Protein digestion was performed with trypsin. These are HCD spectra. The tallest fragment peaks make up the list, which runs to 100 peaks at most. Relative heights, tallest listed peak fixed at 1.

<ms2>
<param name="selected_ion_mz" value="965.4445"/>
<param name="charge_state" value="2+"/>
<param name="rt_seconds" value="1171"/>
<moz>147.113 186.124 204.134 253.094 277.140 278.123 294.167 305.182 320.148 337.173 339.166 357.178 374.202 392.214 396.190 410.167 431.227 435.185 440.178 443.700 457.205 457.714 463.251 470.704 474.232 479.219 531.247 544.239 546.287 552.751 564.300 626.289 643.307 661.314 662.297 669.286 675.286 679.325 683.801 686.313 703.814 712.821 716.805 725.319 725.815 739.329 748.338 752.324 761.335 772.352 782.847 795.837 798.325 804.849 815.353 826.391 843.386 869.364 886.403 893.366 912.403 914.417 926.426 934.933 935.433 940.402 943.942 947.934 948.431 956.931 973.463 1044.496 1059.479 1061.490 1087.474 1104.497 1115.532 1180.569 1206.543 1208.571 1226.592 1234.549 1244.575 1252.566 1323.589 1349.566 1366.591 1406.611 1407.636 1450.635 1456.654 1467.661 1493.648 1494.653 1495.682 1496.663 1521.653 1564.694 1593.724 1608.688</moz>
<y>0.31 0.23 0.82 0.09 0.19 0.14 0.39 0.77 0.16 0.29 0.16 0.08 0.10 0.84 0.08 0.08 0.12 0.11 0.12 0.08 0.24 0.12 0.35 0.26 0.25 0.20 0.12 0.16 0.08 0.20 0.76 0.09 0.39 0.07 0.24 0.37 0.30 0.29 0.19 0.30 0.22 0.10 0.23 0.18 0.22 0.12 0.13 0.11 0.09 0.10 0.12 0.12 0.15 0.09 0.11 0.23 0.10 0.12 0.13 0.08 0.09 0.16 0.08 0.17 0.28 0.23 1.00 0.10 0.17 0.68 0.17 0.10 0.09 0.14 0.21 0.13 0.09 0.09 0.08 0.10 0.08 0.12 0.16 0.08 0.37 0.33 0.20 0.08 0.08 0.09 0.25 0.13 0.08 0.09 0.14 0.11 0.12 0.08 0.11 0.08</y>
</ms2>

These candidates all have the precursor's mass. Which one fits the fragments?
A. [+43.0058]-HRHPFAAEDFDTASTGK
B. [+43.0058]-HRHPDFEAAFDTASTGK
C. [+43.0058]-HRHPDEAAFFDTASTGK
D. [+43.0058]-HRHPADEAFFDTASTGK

The answer is C, [+43.0058]-HRHPDEAAFFDTASTGK. b and y ions matched: 18 for A, 20 for B, 25 for C and 22 for D.

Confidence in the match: firm, 99%
Explained peaks: [(147.113, "y1"), (186.124, "y2-H2O"), (204.134, "y2"), (294.167, "internal RH"), (305.182, "y3"), (320.148, "b2-NH3"), (337.173, "b2"), (374.202, "y4-H2O"), (392.214, "y4"), (435.185, "internal FDTA"), (457.205, "b3-NH3"), (463.251, "y5"), (470.704, "b8-NH3^2"), (474.232, "b3"), (479.219, "b8^2"), (544.239, "b9-NH3^2"), (546.287, "y6-H2O"), (552.751, "b9^2"), (564.300, "y6"), (626.289, "b10^2"), (661.314, "y7-H2O"), (662.297, "y7-NH3"), (669.286, "b5-NH3"), (675.286, "b11-NH3^2"), (679.325, "y7"), (683.801, "b11^2"), (686.313, "b5"), (725.319, "b12-H2O^2"), (725.815, "b12-NH3^2"), (761.335, "b13-NH3^2"), (798.325, "b6-NH3"), (804.849, "b14-NH3^2"), (815.353, "b6"), (826.391, "y8"), (869.364, "b7-NH3"), (886.403, "b7"), (940.402, "b8-NH3"), (956.931, "precursor-NH3^2"), (973.463, "y9"), (1044.496, "y10"), (1087.474, "b9-NH3"), (1104.497, "b9"), (1115.532, "y11"), (1234.549, "b10-NH3"), (1244.575, "y12"), (1349.566, "b11-NH3"), (1366.591, "b11"), (1456.654, "y14"), (1521.653, "b13-NH3"), (1593.724, "y15"), (1608.688, "b14-NH3")]